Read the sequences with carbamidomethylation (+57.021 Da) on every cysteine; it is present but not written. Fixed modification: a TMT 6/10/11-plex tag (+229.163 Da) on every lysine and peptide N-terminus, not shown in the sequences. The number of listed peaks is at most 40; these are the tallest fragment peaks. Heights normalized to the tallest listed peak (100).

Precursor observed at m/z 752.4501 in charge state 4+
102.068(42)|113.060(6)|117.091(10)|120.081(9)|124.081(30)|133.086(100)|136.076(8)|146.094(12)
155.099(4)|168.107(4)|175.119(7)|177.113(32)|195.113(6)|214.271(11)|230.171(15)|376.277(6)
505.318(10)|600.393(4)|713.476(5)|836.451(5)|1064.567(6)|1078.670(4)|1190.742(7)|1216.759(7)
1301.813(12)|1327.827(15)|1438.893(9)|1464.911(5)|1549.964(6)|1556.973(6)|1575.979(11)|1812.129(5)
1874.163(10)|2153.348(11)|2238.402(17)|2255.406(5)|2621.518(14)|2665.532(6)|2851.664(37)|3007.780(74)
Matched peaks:
  120.081 immonium F
  136.076 immonium Y
  175.119 y1
  230.171 cleaved tag
  600.393 b4
  713.476 b5
Shortlist: {"ISGLIYEETRGVLKVFLENVIR": "60%"}

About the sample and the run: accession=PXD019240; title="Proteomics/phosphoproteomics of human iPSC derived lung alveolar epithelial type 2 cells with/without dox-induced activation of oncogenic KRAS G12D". Source organism: Homo sapiens. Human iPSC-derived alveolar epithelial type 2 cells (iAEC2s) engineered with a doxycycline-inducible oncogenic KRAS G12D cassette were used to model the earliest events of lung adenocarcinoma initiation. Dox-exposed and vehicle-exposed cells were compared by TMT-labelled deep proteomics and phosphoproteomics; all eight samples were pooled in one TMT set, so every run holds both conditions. Conditions of this sample: strain: iPSC line with NKX2-1 GFP and SFTPC tdTomato reporters; material: iPSC-derived alveolar epithelial type 2 cells; genotype: doxycycline-inducible KRAS G12D in AAVS1; extract: whole proteome; tmt mix: doxycycline vs vehicle. Digestion: trypsin. Spectrometer: Q Exactive HF-X. Fragment m/z values are singly charged equivalents where a charge could be assigned, and as recorded otherwise.